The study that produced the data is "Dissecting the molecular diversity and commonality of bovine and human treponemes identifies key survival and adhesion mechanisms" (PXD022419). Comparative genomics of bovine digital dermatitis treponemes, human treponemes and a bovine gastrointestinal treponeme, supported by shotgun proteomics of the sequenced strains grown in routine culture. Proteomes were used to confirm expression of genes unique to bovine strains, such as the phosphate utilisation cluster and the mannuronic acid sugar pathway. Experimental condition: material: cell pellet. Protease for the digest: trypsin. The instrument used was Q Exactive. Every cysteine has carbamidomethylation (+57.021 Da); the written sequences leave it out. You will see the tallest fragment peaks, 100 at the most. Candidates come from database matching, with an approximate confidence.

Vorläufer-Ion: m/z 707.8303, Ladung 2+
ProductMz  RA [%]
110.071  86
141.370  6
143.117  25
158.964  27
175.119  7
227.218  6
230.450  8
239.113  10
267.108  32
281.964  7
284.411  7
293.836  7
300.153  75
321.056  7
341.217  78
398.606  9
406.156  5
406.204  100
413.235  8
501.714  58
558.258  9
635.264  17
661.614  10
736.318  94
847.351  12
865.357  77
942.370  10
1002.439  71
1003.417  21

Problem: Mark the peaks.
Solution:
175.119: y1 +R
406.204: y4 +SGS
635.264: y7 +GGD
736.318: y8 +T
865.357: y9 +E
1002.439: y10 +H
501.714: y10²⁺
558.258: y11²⁺ +I
300.153: b3 +VAE
413.235: b4 +I
847.351: y9-H2O
143.117: a2
239.113: internal HE-CO
267.108: internal HE
110.071: immonium H

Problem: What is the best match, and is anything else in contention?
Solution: VAEIHETGGDSGSR
Chance of being right: 99%

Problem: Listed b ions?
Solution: b3 and b4.

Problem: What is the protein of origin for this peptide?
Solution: phenylalanine--tRNA ligase (HMPREF9195_00394, A0AA87TFL4, Treponema medium), residues 328 to 341.